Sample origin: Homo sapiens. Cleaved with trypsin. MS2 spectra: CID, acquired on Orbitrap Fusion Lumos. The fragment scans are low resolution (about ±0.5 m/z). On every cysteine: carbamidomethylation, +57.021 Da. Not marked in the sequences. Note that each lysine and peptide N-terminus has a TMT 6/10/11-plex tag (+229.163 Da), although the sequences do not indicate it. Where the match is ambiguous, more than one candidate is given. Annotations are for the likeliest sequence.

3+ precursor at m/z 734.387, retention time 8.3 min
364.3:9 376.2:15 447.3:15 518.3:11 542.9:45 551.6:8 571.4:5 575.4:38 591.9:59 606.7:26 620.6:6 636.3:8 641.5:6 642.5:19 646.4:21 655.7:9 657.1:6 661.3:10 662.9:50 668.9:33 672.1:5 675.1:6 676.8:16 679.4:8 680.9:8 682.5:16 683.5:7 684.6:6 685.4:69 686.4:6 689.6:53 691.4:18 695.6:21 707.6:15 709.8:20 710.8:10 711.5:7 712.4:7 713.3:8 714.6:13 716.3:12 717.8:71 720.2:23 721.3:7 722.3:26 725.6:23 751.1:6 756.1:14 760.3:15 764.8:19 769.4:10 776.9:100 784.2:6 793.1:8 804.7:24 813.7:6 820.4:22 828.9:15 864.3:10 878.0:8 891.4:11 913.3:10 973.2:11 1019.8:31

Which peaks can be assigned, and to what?
376.2 = y1 +K, 447.3 = y2 +A, 518.3 = y3 +A, 575.4 = y4 +G, 646.4 = y5 +A, 820.4 = y7 +SS, 591.9 = b7++, 620.6 = b8++ +G, 691.4 = b10++ +AA, 878.0 = b15++, 641.5 = b2-NH3, 364.3 = b3-H3PO4++, 542.9 = b7-H3PO4++, 571.4 = b8-H3PO4++, 642.5 = b10-H3PO4++, 682.5 = b10-H2O++, 769.4 = b12-H2O++, 828.9 = b15-H3PO4++

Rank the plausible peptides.
KAS(ph)GGQDGAASSAGAAK (prob. 0.99)

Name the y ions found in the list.
y1, y2, y3, y4, y5 and y7.

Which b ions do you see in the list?
b7, b8, b10 and b15.

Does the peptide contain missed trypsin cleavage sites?
Missed cleavages: 1; C-terminal to K1.